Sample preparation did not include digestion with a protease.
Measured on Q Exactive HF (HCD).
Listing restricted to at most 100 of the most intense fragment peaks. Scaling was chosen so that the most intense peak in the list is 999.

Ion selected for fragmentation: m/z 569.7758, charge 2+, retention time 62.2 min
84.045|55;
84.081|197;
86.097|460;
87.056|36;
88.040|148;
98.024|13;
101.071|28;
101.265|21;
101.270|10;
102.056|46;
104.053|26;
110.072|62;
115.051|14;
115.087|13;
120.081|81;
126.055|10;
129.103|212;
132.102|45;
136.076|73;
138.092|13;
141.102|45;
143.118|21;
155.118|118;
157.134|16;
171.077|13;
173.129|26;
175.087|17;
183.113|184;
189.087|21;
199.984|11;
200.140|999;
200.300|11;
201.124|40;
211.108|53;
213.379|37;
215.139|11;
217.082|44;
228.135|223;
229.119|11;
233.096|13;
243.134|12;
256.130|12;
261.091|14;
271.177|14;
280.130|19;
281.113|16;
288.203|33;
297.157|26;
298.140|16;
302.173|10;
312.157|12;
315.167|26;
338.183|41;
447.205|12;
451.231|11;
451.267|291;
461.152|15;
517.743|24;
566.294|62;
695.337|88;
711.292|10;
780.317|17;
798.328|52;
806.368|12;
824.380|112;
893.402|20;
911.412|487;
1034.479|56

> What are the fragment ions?
y1 +L (132.102), y2 +R (288.203), y3 +Y (451.267), y4 +D (566.294), y5 +E (695.337), y6 +E (824.380), y7 +S (911.412), b2 +NL (228.135), b3 +S (315.167), y2-NH3 (271.177), y6-H2O (806.368), y7-H2O (893.402), y7-H2O²⁺ (447.205), b2-NH3 (211.108), b3-H2O (297.157), b3-NH3 (298.140), a1 (87.056), a2 (200.140), internal-LS-CO (173.129), internal-LS-H2O (183.113), internal-SE-CO (189.087), internal-LS (201.124), internal-SE (217.082), internal-SEED (461.152), immonium E-H2O (84.045), immonium L/I (86.097), immonium D (88.040), immonium E (102.056), immonium Y (136.076)

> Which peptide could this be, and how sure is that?
NLSEEDYRL (prob. 0.99)